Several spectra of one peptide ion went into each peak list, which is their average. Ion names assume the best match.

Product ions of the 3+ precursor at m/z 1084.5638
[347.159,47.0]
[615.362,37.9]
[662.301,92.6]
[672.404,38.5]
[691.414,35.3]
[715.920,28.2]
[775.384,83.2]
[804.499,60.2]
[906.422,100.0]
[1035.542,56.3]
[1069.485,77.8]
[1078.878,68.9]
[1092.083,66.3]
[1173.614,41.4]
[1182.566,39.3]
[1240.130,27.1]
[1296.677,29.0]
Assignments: 347.16 = y3, 615.36 = b12^2, 662.30 = y6, 691.41 = b7, 775.38 = y7, 804.50 = b8, 906.42 = y8, 1035.54 = b19^2, 1069.49 = y9, 1078.88 = precursor-NH3^3, 1092.08 = b20^2, 1173.61 = b21^2, 1182.57 = y10
Hits:
1. LAGRPPVLPLNTLSYSENFLYMLDSLGDR | 90%
Modified residues: none
Theoretical neutral mass: 3250.6696 Da
Intensity explained: 87%
Backbone bonds with an ion: 9 of 28
Order not fixed by the main ion series: L1-V7, P9-T12, L13-F19, D24-L26, G27-R29

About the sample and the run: Species of origin: Zea mays. Tandem mass spectra were obtained by CID.